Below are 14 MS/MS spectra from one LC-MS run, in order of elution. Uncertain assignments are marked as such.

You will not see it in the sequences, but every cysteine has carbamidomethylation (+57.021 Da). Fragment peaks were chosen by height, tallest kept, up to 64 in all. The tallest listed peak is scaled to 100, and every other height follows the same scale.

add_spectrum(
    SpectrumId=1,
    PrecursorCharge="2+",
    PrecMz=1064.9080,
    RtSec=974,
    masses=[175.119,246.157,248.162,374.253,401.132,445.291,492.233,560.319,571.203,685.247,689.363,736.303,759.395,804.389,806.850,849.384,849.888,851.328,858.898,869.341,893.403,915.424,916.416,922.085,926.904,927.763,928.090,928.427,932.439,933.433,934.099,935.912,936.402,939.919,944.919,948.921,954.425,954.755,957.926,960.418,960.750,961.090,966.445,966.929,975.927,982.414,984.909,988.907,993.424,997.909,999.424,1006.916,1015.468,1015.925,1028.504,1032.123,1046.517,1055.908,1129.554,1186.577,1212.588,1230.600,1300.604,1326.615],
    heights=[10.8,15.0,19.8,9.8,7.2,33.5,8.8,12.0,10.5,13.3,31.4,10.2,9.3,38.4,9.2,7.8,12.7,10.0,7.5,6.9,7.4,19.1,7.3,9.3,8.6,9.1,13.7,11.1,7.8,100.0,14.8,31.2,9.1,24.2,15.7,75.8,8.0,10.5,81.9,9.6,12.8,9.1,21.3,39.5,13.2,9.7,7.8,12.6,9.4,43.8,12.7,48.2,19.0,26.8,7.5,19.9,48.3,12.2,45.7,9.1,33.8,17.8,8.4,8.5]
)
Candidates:
1. ESSDS(+79.97)TNTT(+79.97)IEDEDAKAR: fair
2. ESSDST(+79.97)NTT(+79.97)IEDEDAKAR: speculative
The peaks do not settle the modification site.
Observed mass: 2127.801 Da
Peak labels, taking the likeliest candidate:
175.119 y1
246.157 y2
374.253 y3
401.132 b4-H2O
445.291 y4
560.319 y5
689.363 y6
804.389 y7
806.850 y14-H3PO4++
915.424 y8-H2O
933.433 y8
1015.925 precursor-H3PO4++
1028.504 y9-H2O
1046.517 y9
1055.908 precursor-H2O++
1129.554 y10-H3PO4
1230.600 y11-H3PO4

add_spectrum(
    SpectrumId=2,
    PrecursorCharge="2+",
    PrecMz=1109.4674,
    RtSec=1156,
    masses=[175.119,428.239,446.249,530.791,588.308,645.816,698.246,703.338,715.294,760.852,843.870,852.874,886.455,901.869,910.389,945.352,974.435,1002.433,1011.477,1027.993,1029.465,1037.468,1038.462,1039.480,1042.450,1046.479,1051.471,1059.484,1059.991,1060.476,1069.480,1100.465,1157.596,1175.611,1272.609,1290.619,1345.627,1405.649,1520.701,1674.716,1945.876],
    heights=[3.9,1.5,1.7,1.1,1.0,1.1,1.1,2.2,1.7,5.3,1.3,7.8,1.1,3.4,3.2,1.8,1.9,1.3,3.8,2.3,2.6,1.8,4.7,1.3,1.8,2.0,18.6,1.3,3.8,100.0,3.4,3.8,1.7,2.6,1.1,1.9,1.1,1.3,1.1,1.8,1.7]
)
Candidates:
1. TAKDS(+79.97)DDDDDVTVTVDRDR: firm
PTMs: phosphorylation on S5
Monoisotopic mass: 2216.9070 Da
Observed mass: 2216.920 Da
Peak labels:
175.119 y1
428.239 y3-H2O
446.249 y3
530.791 y9++
588.308 y10++
645.816 y11++
698.246 b6
703.338 y12++
715.294 b7-H3PO4
760.852 y13++
852.874 y15-H3PO4++
901.869 y15++
910.389 y16-H3PO4++
945.352 b9-H3PO4
974.435 y17-H3PO4++
1060.476 precursor-H3PO4++
1100.465 precursor-H2O++
1157.596 y10-H2O
1175.611 y10
1272.609 y11-H2O
1290.619 y11
1405.649 y12
1520.701 y13
1674.716 b16-H3PO4
1945.876 b18-H3PO4

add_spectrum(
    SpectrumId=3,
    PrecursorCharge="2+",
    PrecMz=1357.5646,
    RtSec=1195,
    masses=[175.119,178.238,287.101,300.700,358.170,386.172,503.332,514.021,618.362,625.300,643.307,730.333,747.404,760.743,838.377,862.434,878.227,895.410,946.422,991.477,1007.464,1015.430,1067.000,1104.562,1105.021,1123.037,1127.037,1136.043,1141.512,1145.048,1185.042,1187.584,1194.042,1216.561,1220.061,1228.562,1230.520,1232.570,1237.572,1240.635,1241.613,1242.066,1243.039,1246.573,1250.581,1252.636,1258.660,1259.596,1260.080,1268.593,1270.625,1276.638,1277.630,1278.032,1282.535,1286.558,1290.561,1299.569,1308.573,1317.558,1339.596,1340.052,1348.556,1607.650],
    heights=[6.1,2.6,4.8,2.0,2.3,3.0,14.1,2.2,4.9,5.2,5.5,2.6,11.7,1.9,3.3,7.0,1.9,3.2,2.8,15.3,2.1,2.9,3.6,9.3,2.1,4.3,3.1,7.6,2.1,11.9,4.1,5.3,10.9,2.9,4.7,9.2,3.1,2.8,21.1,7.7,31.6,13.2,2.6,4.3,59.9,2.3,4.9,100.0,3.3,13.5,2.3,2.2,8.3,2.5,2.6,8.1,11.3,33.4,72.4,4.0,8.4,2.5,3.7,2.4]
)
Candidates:
1. NDGVKESSES(+79.97)TNTT(+79.97)IEDEDTKVR: tentative
2. NDGVKESSES(+79.97)TNT(+79.97)TIEDEDTKVR: speculative
3. NDGVKESSEST(+79.97)NTT(+79.97)IEDEDTKVR: speculative
4. NDGVKESSESTNT(+79.97)T(+79.97)IEDEDTKVR: speculative
The peaks do not settle the modification site.
Observed mass: 2713.115 Da
Peak labels, taking the likeliest candidate:
175.119 y1
287.101 b3
386.172 b4
503.332 y4
618.362 y5
625.300 b6-H2O
643.307 b6
730.333 b7
747.404 y6
862.434 y7
946.422 b9
991.477 y8
1015.430 b10-H3PO4
1104.562 y9
1187.584 y10-H3PO4
1194.042 y21-H3PO4++
1230.520 b12-H3PO4
1243.039 y21++
1308.573 precursor-H3PO4++
1348.556 precursor-H2O++

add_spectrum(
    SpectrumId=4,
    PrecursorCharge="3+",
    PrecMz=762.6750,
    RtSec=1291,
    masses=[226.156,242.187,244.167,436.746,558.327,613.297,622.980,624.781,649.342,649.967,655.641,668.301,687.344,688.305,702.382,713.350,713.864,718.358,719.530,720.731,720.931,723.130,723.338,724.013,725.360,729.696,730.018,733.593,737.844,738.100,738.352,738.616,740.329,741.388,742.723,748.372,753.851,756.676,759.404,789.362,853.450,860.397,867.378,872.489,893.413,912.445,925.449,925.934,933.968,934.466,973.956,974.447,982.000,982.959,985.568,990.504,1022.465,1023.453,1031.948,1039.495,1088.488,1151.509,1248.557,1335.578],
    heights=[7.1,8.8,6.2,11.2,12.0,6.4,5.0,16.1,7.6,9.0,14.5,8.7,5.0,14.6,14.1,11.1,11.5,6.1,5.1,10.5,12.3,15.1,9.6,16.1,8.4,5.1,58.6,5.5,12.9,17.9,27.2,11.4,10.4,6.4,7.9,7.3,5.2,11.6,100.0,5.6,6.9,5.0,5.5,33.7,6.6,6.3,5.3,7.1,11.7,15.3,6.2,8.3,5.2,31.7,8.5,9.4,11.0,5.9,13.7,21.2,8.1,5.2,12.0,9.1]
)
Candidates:
1. ERQESLKS(+79.97)PEEEDQQAFR: tentative
2. ERQES(+79.97)LKSPEEEDQQAFR: speculative
The peaks do not settle the modification site.
Observed mass: 2285.003 Da
Peak labels, taking the likeliest candidate:
624.781 y10++
649.342 y5
688.305 b11-H2O++
723.338 y12-H3PO4++
725.360 b6-H2O
730.018 precursor-H3PO4+++
756.676 precursor-H2O+++
853.450 b7-H2O
893.413 y7
1022.465 y8
1151.509 y9
1248.557 y10

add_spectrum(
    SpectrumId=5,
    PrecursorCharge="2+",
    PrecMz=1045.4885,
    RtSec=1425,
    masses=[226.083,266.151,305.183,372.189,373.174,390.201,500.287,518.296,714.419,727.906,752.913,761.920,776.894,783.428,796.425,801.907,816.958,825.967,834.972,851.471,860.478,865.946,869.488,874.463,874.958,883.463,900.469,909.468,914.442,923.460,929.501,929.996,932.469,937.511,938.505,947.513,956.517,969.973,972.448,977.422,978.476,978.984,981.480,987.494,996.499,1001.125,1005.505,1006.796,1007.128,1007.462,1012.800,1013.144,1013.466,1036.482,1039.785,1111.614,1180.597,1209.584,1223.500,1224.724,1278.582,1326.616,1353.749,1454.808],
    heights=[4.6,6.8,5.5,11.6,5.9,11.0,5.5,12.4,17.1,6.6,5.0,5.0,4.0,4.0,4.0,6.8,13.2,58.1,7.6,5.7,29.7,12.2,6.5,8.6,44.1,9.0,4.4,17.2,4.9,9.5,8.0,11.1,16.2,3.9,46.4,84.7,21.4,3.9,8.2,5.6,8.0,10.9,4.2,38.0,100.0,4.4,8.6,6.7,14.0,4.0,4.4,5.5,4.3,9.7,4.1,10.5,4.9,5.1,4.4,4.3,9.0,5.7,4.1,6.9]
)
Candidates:
1. SSS(+79.97)PVTELTARS(+79.97)PVKQDK: good
PTMs: phosphorylation on S3 and phosphorylation on S12
Monoisotopic mass: 2088.9494 Da
Observed mass: 2088.962 Da
Peak labels:
372.189 y3-H2O
373.174 y3-NH3
390.201 y3
500.287 y4-H2O
518.296 y4
714.419 y6
727.906 y13-H3PO4++
776.894 y13++
801.907 b15-H3PO4++
825.967 y15-H3PO4++
865.946 y15-H2O++
874.958 y15++
909.468 y16-H3PO4++
996.499 precursor-H3PO4++
1036.482 precursor-H2O++
1278.582 b12-H3PO4
1353.749 y12-H3PO4
1454.808 y13-H3PO4

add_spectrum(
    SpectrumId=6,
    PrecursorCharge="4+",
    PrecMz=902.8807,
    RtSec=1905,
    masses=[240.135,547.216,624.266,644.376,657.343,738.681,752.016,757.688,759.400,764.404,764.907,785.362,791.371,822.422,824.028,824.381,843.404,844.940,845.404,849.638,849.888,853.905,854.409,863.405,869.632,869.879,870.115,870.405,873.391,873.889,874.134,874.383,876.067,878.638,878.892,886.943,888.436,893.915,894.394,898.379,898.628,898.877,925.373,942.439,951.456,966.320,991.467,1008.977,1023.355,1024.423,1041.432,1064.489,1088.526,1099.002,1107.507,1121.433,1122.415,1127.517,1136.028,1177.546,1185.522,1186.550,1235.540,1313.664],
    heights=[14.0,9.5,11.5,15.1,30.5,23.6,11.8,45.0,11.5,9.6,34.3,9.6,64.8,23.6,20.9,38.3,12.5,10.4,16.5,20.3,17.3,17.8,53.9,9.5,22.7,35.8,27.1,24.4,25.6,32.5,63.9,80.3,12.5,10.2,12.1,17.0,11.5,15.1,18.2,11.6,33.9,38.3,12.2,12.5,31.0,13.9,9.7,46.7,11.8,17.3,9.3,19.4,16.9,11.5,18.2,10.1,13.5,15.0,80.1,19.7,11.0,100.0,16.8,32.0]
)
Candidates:
1. QKS(+79.97)DAEEDGVTGS(+79.97)QDEEDSKPKAEEDEILNR: good
PTMs: phosphorylation on S3 and phosphorylation on S13
Monoisotopic mass: 3607.4724 Da
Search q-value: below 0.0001
Observed mass: 3607.494 Da
Peak labels:
240.135 b2-NH3
644.376 y5
657.343 y11++
759.400 y6
764.907 y13++
822.422 y14++
824.028 y21+++
876.067 y23+++
886.943 y15++
888.436 y7
898.379 precursor-H2O++++
898.628 precursor-NH3++++
898.877 precursor-NH3++++ isotope
951.456 y16++
966.320 b8-NH3
1008.977 y17++
1064.489 y18-NH3++
1088.526 y9
1107.507 y19-H3PO4++
1121.433 b10-H2O
1122.415 b10-NH3
1136.028 y20-H3PO4++
1186.550 y21-H3PO4++
1235.540 y21++
1313.664 y11

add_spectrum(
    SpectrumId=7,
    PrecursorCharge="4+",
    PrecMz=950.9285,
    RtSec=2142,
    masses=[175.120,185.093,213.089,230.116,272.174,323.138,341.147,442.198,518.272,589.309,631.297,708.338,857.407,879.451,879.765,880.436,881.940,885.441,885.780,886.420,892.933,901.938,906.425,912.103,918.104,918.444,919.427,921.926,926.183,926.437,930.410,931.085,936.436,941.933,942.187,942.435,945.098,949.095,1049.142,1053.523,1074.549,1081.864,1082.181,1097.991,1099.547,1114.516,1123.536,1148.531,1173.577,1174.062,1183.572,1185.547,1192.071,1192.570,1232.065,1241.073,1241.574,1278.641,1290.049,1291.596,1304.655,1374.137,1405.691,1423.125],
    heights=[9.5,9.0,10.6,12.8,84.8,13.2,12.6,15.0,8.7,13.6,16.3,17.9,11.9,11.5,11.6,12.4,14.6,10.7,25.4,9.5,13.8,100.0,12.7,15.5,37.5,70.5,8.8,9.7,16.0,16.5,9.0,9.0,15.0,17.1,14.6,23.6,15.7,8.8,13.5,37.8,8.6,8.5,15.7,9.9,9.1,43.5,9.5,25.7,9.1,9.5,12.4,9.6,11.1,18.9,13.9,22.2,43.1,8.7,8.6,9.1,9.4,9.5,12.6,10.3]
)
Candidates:
1. ETQT(+79.97)PVTAQPKEDEEEEDDVATPKPPVEPEEEK: speculative
2. ETQTPVTAQPKEDEEEEDDVAT(+79.97)PKPPVEPEEEK: speculative
3. ET(+79.97)QTPVTAQPKEDEEEEDDVATPKPPVEPEEEK: speculative
4. ETQTPVT(+79.97)AQPKEDEEEEDDVATPKPPVEPEEEK: speculative
The peaks do not settle the modification site.
Observed mass: 3799.685 Da
Peak labels, taking the likeliest candidate:
213.089 b2-H2O
341.147 b3-H2O
442.198 b4-H3PO4
631.297 y5
881.940 y16-NH3++
926.437 precursor-H3PO4++++
949.095 b25+++
1053.523 y9
1148.531 y20++
1278.641 y11
1374.137 b25-H3PO4++
1423.125 b25++

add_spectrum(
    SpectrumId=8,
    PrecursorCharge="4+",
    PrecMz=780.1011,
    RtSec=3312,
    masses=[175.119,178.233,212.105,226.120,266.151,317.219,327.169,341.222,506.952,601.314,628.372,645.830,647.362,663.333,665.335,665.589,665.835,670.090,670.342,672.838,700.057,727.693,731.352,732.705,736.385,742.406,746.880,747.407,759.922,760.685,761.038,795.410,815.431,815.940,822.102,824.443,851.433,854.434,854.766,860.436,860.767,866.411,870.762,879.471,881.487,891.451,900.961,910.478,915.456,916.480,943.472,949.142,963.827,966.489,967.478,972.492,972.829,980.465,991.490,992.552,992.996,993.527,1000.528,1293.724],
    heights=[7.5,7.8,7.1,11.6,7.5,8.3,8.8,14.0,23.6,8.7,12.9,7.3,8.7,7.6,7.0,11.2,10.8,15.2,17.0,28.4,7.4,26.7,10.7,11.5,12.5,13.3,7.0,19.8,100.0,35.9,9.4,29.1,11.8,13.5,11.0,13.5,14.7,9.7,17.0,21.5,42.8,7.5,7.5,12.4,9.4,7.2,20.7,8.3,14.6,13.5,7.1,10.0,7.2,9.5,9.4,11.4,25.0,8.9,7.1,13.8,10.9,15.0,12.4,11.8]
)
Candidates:
1. (-17.03)-QNSDPTS(+79.97)EGPGPSPNPPSWVRPDNEAPPK: speculative
2. (-17.03)-QNSDPTSEGPGPS(+79.97)PNPPSWVRPDNEAPPK: speculative
3. (-17.03)-QNSDPT(+79.97)SEGPGPSPNPPSWVRPDNEAPPK: speculative
4. (-17.03)-QNS(+79.97)DPTSEGPGPSPNPPSWVRPDNEAPPK: speculative
The peaks do not settle the modification site.
Observed mass: 3116.375 Da
Peak labels, taking the likeliest candidate:
341.222 y3
645.830 y11-H2O++
732.705 y21+++
746.880 y13++
795.410 y14++
900.961 y16++
992.996 y18++

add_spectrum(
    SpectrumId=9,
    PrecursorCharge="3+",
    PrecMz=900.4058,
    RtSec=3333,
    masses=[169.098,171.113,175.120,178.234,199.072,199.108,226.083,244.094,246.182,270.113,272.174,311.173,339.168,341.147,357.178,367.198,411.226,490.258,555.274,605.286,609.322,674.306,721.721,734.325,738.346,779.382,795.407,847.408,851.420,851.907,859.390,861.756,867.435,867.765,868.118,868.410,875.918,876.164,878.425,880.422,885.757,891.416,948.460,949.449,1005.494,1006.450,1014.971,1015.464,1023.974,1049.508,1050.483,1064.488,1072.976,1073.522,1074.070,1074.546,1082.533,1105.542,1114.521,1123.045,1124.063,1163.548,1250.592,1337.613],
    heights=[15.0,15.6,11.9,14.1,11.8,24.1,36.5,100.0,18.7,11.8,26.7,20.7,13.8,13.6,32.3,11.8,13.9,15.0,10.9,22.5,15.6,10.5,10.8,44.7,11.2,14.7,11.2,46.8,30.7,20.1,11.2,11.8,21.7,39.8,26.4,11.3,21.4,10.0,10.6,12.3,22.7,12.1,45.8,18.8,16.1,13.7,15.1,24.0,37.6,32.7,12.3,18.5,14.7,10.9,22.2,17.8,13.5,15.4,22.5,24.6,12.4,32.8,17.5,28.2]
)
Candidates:
1. ENIPTPALES(+79.97)TESSNTTIEDEDVK: fair
2. ENIPTPALEST(+79.97)ESSNTTIEDEDVK: speculative
The peaks do not settle the modification site.
Observed mass: 2698.196 Da
Peak labels, taking the likeliest candidate:
169.098 internal-PA
171.113 internal-PT-CO
199.108 internal-PT
226.083 b2-H2O
244.094 b2
246.182 y2
339.168 b3-H2O
357.178 b3
367.198 internal-PTPA
411.226 internal-PALE
490.258 y4
555.274 b5
605.286 y5
734.325 y6
847.408 y7
948.460 y8
1023.974 y19-H3PO4++
1049.508 y9
1072.976 y19++
1123.045 y21-H3PO4++
1163.548 y10
1250.592 y11
1337.613 y12

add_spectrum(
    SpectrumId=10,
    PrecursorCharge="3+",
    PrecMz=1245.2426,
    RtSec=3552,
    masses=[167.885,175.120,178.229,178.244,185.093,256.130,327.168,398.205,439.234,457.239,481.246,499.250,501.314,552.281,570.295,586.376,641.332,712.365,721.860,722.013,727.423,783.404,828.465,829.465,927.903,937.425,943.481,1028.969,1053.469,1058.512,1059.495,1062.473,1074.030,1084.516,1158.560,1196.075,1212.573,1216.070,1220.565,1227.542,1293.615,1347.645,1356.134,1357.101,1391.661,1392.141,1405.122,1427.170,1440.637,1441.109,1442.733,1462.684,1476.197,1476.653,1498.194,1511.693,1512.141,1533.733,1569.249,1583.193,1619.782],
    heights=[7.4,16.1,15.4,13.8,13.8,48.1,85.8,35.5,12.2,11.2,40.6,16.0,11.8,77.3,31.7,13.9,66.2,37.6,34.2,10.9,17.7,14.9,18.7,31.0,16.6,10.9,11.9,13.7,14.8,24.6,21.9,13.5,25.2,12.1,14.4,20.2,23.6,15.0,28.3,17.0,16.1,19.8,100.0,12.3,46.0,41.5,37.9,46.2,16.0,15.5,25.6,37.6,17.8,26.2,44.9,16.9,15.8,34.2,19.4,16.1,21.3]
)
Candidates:
1. (+42.01)-AAAAATAAAAAAPSGGGGGGEEERLEEKS(+79.97)EDQDLQGLR: fair
2. (+42.01)-AAAAATAAAAAAPS(+79.97)GGGGGGEEERLEEKSEDQDLQGLR: speculative
The peaks do not settle the modification site.
Observed mass: 3732.706 Da
Peak labels, taking the likeliest candidate:
175.120 y1
185.093 b2
256.130 b3
327.168 b4
398.205 b5
481.246 b6-H2O
499.250 b6
552.281 b7-H2O
570.295 b7
586.376 y5
641.332 b8
712.365 b9
783.404 b10
829.465 y7
1212.573 precursor-H3PO4+++
1227.542 y21++
1356.134 y26-H3PO4++
1391.661 y27-H3PO4++
1405.122 y26++
1427.170 y28-H3PO4++
1440.637 y27++
1462.684 y29-H3PO4++
1498.194 y30-H3PO4++
1511.693 y29++
1533.733 y31-H3PO4++
1569.249 y32-H3PO4++
1619.782 y33-H3PO4++

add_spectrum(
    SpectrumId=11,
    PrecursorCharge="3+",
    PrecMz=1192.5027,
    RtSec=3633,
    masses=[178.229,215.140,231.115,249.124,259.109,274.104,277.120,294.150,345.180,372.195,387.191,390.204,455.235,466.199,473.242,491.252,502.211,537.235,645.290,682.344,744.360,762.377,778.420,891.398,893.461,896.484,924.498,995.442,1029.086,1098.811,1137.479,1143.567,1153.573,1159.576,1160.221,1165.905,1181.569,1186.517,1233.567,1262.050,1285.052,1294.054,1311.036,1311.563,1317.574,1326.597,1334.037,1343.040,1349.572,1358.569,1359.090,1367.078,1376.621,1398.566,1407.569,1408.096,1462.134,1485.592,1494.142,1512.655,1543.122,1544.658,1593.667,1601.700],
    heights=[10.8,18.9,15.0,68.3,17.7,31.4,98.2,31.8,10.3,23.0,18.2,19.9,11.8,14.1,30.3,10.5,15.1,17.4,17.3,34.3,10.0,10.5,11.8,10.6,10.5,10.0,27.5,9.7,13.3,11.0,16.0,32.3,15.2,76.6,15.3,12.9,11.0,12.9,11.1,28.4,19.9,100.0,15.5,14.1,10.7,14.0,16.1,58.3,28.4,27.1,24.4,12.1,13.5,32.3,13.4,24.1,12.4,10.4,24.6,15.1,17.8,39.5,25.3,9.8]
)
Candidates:
1. EFITGDVEPTDAESAWHS(+79.97)ENEEEDKLAGDM(+15.99)K: good
PTMs: phosphorylation on S18 and oxidation on M30
Monoisotopic mass: 3574.4607 Da
Observed mass: 3574.486 Da
Peak labels:
215.140 internal-IT
249.124 a2
259.109 b2-H2O
274.104 internal-TGD
277.120 b2
294.150 y2
345.180 y3-CH4SO
372.195 b3-H2O
387.191 internal-ITGD
390.204 b3
466.199 y4
473.242 b4-H2O
491.252 b4
537.235 y5
645.290 b6-H2O
744.360 b7-H2O
762.377 b7
778.420 y7
1137.479 y20-H3PO4++
1186.517 b11-H2O
1294.054 y23-H3PO4++
1311.036 y23-CH4SO++
1334.037 y23-H2O++
1343.040 y23++
1358.569 y24-H3PO4++
1376.621 y12-H2O
1398.566 y24-H2O++
1407.569 y24++
1408.096 y25-H3PO4++
1494.142 y27-H3PO4++
1543.122 y27++
1593.667 y28++

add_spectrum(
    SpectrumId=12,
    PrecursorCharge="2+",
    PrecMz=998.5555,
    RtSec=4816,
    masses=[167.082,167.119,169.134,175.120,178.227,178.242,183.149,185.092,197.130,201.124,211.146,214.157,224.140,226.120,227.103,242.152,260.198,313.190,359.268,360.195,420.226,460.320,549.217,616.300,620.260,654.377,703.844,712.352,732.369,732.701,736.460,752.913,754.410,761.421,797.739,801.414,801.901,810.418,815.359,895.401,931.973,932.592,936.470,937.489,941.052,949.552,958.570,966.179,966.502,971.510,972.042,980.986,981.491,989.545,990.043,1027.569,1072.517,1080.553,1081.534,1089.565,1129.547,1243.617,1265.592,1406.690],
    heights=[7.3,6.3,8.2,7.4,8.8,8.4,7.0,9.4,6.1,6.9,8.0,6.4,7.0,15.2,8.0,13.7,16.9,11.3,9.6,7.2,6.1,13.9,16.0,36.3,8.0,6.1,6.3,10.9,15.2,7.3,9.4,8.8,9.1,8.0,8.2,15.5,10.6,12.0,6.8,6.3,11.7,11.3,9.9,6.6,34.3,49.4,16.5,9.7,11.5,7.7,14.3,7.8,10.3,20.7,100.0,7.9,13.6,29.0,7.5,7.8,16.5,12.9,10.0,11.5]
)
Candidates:
1. QILSADLRS(+79.97)PVYLTVLK: fair
2. QILS(+79.97)ADLRSPVYLTVLK: speculative
The peaks do not settle the modification site.
Observed mass: 1995.096 Da
Peak labels, taking the likeliest candidate:
214.157 a2
224.140 b2-H2O
242.152 b2
260.198 y2
359.268 y3
360.195 internal-PVY
460.320 y4
703.844 b12-NH3++
712.352 b12++
736.460 y6
810.418 b14-H2O++
932.592 y8
949.552 precursor-H3PO4++
989.545 precursor-H2O++
990.043 precursor-NH3++
1243.617 b11-NH3
1406.690 b12-NH3

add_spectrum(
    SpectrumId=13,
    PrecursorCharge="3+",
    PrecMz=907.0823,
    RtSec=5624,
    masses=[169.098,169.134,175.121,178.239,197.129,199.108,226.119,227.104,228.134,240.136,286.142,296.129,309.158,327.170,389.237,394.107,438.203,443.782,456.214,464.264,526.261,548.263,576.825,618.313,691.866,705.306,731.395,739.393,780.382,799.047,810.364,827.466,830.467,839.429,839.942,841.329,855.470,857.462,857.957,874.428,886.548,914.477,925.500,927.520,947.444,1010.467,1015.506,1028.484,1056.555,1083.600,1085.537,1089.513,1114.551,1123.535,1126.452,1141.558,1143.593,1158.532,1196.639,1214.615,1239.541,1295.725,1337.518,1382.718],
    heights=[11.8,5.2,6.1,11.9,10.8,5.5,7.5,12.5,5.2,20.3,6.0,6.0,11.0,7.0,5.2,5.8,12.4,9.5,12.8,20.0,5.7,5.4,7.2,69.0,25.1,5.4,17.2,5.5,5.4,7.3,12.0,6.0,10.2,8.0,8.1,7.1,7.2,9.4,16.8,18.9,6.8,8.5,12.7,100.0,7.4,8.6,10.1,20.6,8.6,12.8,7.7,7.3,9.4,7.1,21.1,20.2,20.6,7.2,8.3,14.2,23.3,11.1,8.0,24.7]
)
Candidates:
1. GS(+79.97)GS(+79.97)VDETLFALPAASEPVIPSSAEK: speculative
2. GSGS(+79.97)VDET(+79.97)LFALPAASEPVIPSSAEK: speculative
3. GS(+79.97)GSVDET(+79.97)LFALPAASEPVIPSSAEK: speculative
The peaks do not settle the modification site.
Observed mass: 2718.225 Da
Peak labels, taking the likeliest candidate:
169.098 internal-PA
169.134 internal-PV-CO
197.129 internal-PV
199.108 internal-EP-CO
227.104 internal-EP
240.136 internal-PAA
327.170 internal-PAAS
456.214 internal-PAASE
464.264 y9++
618.313 y6
691.866 y14++
731.395 y7
830.467 y8
857.462 y17++
857.957 y17++ isotope
874.428 precursor-H3PO4+++
927.520 y9
1056.555 y10
1126.452 b11-H3PO4
1143.593 y11
1239.541 b12-H3PO4
1337.518 b12
1382.718 y14

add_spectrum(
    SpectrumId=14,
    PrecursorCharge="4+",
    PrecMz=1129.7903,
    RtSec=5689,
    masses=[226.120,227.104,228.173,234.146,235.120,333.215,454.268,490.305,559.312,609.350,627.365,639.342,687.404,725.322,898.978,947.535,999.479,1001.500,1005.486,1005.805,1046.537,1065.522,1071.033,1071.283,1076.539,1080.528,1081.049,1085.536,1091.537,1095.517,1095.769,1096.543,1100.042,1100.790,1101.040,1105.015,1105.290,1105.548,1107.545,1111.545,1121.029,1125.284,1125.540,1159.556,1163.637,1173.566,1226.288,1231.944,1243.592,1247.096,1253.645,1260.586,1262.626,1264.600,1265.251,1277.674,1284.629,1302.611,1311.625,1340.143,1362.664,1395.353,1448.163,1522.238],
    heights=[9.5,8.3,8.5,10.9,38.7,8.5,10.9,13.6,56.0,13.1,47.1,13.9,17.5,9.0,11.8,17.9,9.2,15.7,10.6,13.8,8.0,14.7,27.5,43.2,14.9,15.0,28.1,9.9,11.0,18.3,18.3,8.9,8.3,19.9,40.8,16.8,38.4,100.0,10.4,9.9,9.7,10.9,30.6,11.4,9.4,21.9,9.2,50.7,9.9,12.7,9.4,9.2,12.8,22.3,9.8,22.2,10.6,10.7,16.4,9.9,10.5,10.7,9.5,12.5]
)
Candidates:
1. HPPVLT(+79.97)PPDQEVIRNIDQSEFEGFS(+79.97)FVNSEFLKPEVKS: good
PTMs: phosphorylation on T6 and phosphorylation on S25
Monoisotopic mass: 4515.1077 Da
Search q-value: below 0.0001
Observed mass: 4515.132 Da
Peak labels:
227.104 internal-PE
228.173 internal-VK
234.146 y2
235.120 b2
333.215 y3
454.268 internal-KPEV
559.312 y5
627.365 b6-H3PO4
639.342 y11++
687.404 y6
898.978 y16-H3PO4++
1001.500 b17++
1065.522 b18++
1100.042 b19-H2O++
1105.290 precursor-H3PO4++++
1105.548 precursor-H3PO4++++ isotope
1125.284 precursor-H2O++++
1125.540 precursor-NH3++++
1163.637 y10
1173.566 b20++
1247.096 b21++
1262.626 b22-H3PO4++
1264.600 y32+++
1277.674 y11
1302.611 b22-H2O++
1311.625 b22++
1340.143 b23++
1448.163 b25-H3PO4++

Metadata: Species: Mus musculus. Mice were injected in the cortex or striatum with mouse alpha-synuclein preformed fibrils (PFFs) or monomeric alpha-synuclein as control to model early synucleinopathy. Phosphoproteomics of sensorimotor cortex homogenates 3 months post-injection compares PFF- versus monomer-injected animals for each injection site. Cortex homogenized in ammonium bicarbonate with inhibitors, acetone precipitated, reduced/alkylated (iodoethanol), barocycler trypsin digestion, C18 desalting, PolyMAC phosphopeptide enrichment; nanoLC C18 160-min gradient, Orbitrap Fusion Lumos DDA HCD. Sample details: strain: C57; material: sensorimotor cortex homogenate; treatment: alpha-synuclein preformed fibrils; time: 3 months post-injection; extract: phosphopeptide enrichment (PolyMAC). The proteins underwent trypsin digestion. Acquisition details: instrument Orbitrap Fusion Lumos, fragmentation HCD.